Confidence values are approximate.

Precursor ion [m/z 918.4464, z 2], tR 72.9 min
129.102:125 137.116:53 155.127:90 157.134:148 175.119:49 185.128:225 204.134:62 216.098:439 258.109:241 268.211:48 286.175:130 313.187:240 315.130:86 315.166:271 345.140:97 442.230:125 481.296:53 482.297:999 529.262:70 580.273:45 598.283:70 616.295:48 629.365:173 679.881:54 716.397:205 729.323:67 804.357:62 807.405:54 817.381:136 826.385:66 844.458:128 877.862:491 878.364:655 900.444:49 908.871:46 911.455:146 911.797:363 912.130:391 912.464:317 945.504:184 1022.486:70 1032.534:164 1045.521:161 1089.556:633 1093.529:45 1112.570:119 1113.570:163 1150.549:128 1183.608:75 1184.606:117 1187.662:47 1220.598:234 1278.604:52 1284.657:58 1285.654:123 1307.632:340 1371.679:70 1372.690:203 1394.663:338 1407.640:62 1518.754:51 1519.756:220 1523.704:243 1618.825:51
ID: AIQESSMGSTQSFPVTR[Label:13C(6)15N(4)] [99%]
Mods: a heavy SILAC label on R17; Formula: C70[13C]6H124N18[15N]4O28S; Calculated monoisotopic mass: 1834.8759 Da; Mass error: +1.3 ppm; Share of listed intensity explained: 52%; Bond coverage: 13 of 16; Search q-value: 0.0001; Protein: Fragile X messenger ribonucleoprotein 1 homolog (Fmr1, Q9NFU0); Location: 385-401; Measured neutral mass: 1834.878 Da
Fragment annotation: 157.13 a2, 185.13 b2, 216.10 int QS, 258.11 int QE, 286.18 y2, 313.19 b3, 345.14 int QES, 442.23 b4, 482.30 y4, 529.26 b5, 598.28 b6-H2O, 616.30 b6, 629.37 y5, 716.40 y6, 729.32 b7-H2O, 804.36 b8, 817.38 y15-H2O^2, 826.39 y15^2, 844.46 y7, 945.50 y8, 1032.53 y9, 1089.56 y10, 1220.60 y11, 1307.63 y12, 1394.66 y13, 1523.70 y14

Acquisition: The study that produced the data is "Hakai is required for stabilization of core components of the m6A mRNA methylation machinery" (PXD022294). The sample was obtained from Drosophila melanogaster. Proteins were proteolysed with trypsin. Setup: Q Exactive Plus, HCD.